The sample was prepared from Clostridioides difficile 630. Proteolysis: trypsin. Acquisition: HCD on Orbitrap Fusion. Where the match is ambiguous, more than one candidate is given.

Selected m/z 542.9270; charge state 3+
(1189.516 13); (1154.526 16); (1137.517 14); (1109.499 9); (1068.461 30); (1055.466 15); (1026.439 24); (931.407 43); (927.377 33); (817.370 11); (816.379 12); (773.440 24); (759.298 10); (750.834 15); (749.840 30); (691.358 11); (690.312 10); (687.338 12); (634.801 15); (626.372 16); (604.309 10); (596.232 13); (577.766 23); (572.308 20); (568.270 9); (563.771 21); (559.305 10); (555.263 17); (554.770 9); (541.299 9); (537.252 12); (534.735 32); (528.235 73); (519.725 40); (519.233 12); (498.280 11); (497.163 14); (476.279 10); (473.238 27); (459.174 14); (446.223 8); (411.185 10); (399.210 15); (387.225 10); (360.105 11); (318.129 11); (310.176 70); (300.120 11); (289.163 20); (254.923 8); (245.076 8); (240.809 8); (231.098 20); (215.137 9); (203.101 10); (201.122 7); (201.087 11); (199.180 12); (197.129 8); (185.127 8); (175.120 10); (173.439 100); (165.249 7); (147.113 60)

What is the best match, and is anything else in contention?
KTESLHDEDVYYK (prob. 99%)

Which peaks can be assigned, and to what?
147.113 = y1; 201.122 = int SL; 203.101 = int TE-CO; 231.098 = int TE; 245.076 = int DE; 300.120 = int TES-H2O; 310.176 = y2; 318.129 = int TES; 360.105 = int DED; 446.223 = b4; 459.174 = int DEDV; 473.238 = y3; 497.163 = int HDED; 519.233 = b9-H2O 2+; 519.725 = b9-NH3 2+; 528.235 = b9 2+; 534.735 = y8 2+; 537.252 = parent-NH3 3+; 541.299 = b5-H2O; 559.305 = b5; 572.308 = y4; 577.766 = b10 2+; 634.801 = y10 2+; 687.338 = y5; 690.312 = y11-H2O 2+; 749.840 = y12 2+; 816.379 = y6; 931.407 = y7; 1055.466 = b9; 1068.461 = y8; 1137.517 = b10-NH3; 1154.526 = b10